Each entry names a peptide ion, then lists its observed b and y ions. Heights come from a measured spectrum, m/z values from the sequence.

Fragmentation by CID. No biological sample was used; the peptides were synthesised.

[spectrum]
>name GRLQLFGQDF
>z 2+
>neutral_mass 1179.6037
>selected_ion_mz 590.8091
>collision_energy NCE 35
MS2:
166.086|5 "y1"
214.130|26 "b2"
281.113|258 "y2"
327.214|28 "b3"
358.216|4 "b6++"
386.727|8 "b7++"
409.172|47 "y3"
450.756|58 "b8++"
455.272|276 "b4"
466.193|316 "y4"
508.270|572 "b9++"
562.298|37 "y9++"
568.357|1000 "b5"
613.262|341 "y5"
715.425|884 "b6"
726.346|193 "y6"
772.446|101 "b7"
854.404|22 "y7"
900.505|414 "b8"
967.488|43 "y8"
1015.532|125 "b9"
1123.589|1 "y9"

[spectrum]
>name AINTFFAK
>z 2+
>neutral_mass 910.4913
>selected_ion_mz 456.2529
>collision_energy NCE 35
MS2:
147.113|11 "y1"
185.128|237 "b2"
218.150|17 "y2"
299.171|49 "b3"
307.171|1 "y5++"
364.192|28 "y6++"
365.218|31 "y3"
400.219|37 "b4"
420.734|31 "y7++"
512.287|60 "y4"
547.287|10 "b5"
613.334|114 "y5"
694.356|22 "b6"
727.377|1000 "y6"
765.393|18 "b7"
840.461|1 "y7"

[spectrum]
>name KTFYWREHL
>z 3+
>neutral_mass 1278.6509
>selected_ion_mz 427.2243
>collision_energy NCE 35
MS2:
132.102|50 "y1"
189.113|7 "b3++"
230.150|3 "b2"
269.161|25 "y2"
277.656|9 "y4++"
363.684|5 "b5++"
370.696|101 "y5++"
398.203|17 "y3"
441.735|7 "b6++"
452.227|89 "y6++"
506.256|13 "b7++"
525.761|428 "y7++"
540.282|12 "b4"
554.305|27 "y4"
574.785|535 "b8++"
576.285|1000 "y8++"
726.361|3 "b5"
740.384|42 "y5"
882.462|1 "b6"
903.447|36 "y6"
1011.505|1 "b7"
1050.516|1 "y7"

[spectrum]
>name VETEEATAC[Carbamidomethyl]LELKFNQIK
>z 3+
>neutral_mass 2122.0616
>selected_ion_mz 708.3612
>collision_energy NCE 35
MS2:
229.118|52 "b2"
260.197|3 "y2"
325.187|1 "y5++"
330.166|16 "b3"
388.255|3 "y3"
389.235|4 "y6++"
445.777|11 "y7++"
459.209|8 "b4"
502.298|5 "y4"
510.298|7 "y8++"
566.840|176 "y9++"
588.251|30 "b5"
646.855|29 "y10++"
649.367|21 "y5"
659.288|20 "b6"
682.374|75 "y11++"
732.898|126 "y12++"
737.858|3 "b13++"
760.336|6 "b7"
768.416|184 "y13++"
777.462|6 "y6"
811.393|3 "b14++"
831.373|6 "b8"
832.937|226 "y14++"
890.546|5 "y7"
897.459|148 "y15++"
932.443|11 "b16++"
947.983|1000 "y16++"
991.404|4 "b9"
1012.504|53 "y17++"
1019.588|6 "y8"
1104.488|3 "b10"
1132.672|70 "y9"
1233.530|2 "b11"
1292.703|1 "y10"
1346.614|2 "b12"
1474.709|1 "b13"
1535.825|1 "y13"

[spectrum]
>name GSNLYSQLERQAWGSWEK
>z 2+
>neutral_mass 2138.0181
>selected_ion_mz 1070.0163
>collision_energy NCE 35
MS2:
372.188|75 "b4"
462.235|198 "y3"
535.251|55 "b5"
549.267|172 "y4"
574.286|9 "y9++"
574.788|9 "b10++"
606.288|695 "y5"
622.283|33 "b6"
638.807|13 "y10++"
638.818|13 "b11++"
674.336|45 "b12++"
695.349|18 "y11++"
750.342|35 "b7"
759.378|55 "y12++"
767.376|69 "b13++"
792.367|610 "y6"
795.887|68 "b14++"
802.894|142 "y13++"
839.403|63 "b15++"
863.405|319 "y7"
863.426|319 "b8"
884.426|175 "y14++"
940.968|101 "y15++"
991.463|108 "y8"
992.468|123 "b9"
996.964|107 "b17++"
997.990|195 "y16++"
1041.506|27 "y17++"
1147.564|536 "y9"
1148.569|683 "b10"
1276.607|546 "y10"
1276.628|546 "b11"
1347.665|887 "b12"
1389.691|243 "y11"
1517.750|133 "y12"
1533.745|1000 "b13"
1590.766|283 "b14"
1604.782|229 "y13"
1677.798|260 "b15"
1767.845|111 "y14"
1863.877|154 "b16"
1880.929|4 "y15"
1992.920|71 "b17"
1994.972|53 "y16"